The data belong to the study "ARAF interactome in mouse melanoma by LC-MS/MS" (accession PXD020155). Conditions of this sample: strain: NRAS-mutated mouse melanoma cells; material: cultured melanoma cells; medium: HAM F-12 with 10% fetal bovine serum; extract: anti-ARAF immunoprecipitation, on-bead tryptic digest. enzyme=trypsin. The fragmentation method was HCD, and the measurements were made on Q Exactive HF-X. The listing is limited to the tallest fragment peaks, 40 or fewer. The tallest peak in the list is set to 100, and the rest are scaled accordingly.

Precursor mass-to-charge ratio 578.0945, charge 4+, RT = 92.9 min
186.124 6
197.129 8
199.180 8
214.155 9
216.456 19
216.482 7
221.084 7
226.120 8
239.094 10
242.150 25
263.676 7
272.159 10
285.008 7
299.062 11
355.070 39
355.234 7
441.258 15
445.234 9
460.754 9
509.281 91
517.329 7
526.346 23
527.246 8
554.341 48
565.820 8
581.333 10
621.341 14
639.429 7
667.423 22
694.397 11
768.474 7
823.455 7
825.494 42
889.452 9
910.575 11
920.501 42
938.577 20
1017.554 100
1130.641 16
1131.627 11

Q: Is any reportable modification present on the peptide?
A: No, nothing to report.

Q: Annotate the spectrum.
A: 823.455 = y6, 920.501 = y7 +P, 460.754 = y7++, 1017.554 = y8 +P, 509.281 = y8++, 1130.641 = y9 +L, 565.820 = y9++, 441.258 = b4, 554.341 = b5 +L, 667.423 = b6 +L, 768.474 = b7 +T, 825.494 = b8 +G, 938.577 = b9 +L, 621.341 = y10-NH3++, 517.329 = b10-H2O++, 526.346 = a5, 639.429 = a6, 214.155 = int. LQ-CO, 242.150 = int. LQ, 272.159 = int. LTG, 355.234 = int. LLQ

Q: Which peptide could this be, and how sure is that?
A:
* GRLNLLTGLLQLPPELMFRK [near certain]

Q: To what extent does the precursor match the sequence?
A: The m/z calculates to 578.0936, so the error is +1.5 ppm.

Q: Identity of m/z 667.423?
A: Peak at m/z 667.423, assigned b6: the first 6 residues (GRLNLL), charge 1+.